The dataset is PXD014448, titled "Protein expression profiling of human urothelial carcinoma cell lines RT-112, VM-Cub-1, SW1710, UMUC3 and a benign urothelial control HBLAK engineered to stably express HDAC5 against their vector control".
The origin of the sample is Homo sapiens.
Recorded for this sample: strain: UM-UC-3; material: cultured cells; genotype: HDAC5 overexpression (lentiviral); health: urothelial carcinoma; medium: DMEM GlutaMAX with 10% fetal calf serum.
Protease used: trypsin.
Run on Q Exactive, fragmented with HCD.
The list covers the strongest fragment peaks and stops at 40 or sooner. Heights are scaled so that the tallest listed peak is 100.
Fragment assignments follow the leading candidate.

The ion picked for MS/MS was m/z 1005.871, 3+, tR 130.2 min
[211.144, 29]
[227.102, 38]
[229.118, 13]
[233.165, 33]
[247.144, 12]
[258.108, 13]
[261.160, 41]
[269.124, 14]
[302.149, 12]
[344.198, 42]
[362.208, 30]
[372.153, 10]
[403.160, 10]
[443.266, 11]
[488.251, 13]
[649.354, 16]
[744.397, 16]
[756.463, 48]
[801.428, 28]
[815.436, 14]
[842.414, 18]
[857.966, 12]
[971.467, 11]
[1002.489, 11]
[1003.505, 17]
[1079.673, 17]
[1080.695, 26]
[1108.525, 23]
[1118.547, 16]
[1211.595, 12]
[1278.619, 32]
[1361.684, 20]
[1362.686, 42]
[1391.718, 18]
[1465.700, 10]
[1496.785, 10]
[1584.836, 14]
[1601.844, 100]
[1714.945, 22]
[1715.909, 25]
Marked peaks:
- y7, 842.414
- y8 +E, 971.467
- y9 +H, 1108.525
- y11 +GL, 1278.619
- y12 +L, 1391.718
- y14 +PL, 1601.844
- y14^2+, 801.428
- y15 +L, 1714.945
- y15^2+, 857.966
- b2 +LF, 261.160
- b3 +T, 362.208
- y13-NH3^2+, 744.397
- y14-NH3, 1584.836
- b3-H2O, 344.198
- b4-H2O, 443.266
- a2, 233.165
- int LP, 211.144
- int FV, 247.144
Top candidate: LFTVYC(cam)SALFVLPLLGLHEAASFYQR (prob. 90%)
Theoretical neutral mass: 3014.5728 Da
Share of listed intensity explained: 55%
Backbone bonds with an ion: 9 of 25
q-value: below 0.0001
Order not fixed by the main ion series: L1-F2, V4-V11, P13-L14, G16-L17, A20-R26